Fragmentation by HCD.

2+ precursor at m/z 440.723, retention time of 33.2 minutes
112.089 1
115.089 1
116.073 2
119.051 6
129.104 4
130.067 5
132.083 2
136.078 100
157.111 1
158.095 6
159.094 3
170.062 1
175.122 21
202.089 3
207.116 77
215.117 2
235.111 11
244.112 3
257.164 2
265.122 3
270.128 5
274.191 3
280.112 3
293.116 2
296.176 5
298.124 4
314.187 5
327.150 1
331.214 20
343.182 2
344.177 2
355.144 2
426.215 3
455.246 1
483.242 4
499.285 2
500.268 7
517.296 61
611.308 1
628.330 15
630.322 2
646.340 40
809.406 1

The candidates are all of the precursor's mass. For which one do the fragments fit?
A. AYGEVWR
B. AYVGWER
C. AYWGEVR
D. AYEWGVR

D.

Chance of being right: 99%
Explained peaks: 175.12 [y_1], 274.19 [y_2], 331.21 [y_3], 517.30 [y_4], 646.34 [y_5], 809.41 [y_6], 235.11 [b_2], 157.11 [y_1-H2O], 158.10 [y_1-NH3], 257.16 [y_2-NH3], 314.19 [y_3-NH3], 499.29 [y_4-H2O], 500.27 [y_4-NH3], 628.33 [y_5-H2O], 207.12 [a_2], 244.11 [internal-WG], 265.12 [internal-YE-CO], 293.12 [internal-YE], 343.18 [internal-WGV], 112.09 [Imm-R-NH3], 136.08 [Imm-Y], 159.09 [Imm-W]